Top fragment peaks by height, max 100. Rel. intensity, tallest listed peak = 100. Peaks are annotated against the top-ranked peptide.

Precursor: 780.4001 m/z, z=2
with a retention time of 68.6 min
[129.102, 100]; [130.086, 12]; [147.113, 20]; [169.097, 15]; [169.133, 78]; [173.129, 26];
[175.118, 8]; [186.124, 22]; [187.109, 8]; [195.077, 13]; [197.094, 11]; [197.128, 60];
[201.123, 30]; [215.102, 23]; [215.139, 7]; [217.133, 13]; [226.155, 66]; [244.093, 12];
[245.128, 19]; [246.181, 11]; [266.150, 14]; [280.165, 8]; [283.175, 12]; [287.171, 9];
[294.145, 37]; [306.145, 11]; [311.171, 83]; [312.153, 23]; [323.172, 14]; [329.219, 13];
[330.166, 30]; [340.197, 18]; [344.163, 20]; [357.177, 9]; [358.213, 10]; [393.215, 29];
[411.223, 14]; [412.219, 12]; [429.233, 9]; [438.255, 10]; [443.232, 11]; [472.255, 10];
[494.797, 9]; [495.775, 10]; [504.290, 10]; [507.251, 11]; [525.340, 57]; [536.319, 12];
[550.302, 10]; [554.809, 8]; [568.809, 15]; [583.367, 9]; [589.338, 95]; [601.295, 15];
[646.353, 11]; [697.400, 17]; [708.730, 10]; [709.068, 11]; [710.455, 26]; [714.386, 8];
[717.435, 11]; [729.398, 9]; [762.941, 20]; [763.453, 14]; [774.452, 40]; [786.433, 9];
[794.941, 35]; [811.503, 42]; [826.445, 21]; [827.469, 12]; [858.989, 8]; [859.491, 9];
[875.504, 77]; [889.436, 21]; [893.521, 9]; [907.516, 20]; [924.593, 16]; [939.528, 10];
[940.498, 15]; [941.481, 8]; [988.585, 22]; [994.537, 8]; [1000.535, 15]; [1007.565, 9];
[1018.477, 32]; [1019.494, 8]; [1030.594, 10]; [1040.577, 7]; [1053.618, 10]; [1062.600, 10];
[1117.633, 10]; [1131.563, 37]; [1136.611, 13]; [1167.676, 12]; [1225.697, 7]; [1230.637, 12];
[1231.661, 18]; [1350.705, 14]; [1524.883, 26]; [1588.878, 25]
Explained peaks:
a2+	173.129
y1+	175.118
b2+	201.123
b3-H2O+	312.153
b3+	330.166
b4-H2O+	411.223
b4+	429.233
y6+	646.353
y8+	889.436
y9+	1018.477
y10+	1131.563
y11+	1230.637
First choice: SLEVLENEASELAR
Reliability: high, 90%
Alternative assignments: none in contention
PTMs: none; Theoretical neutral mass: 1558.7839 Da; Bonds covered: 7 of 13; Protein: Photosystem I assembly protein Ycf4 (ycf4, A0A6B7IL47); Residues whose order the peaks leave open: S1-L2, N7-E8, A9-A13

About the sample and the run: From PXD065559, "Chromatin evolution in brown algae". Nuclei isolation and acid extraction of histones, TCA precipitation, short run on 14% SDS-PAGE, in-gel trypsin digestion; nanoLC-MS/MS on C18 with Orbitrap Astral (DDA, HCD) or Orbitrap Exploris 480. Conditions of this sample: organism: Undaria pinnatifida; medium: Provasoli enriched seawater; extract: acid-extracted histones, in-gel trypsin digest; method: Orbitrap Astral, data-dependent acquisition. The peptides result from digestion with trypsin. MS/MS fragmentation: HCD.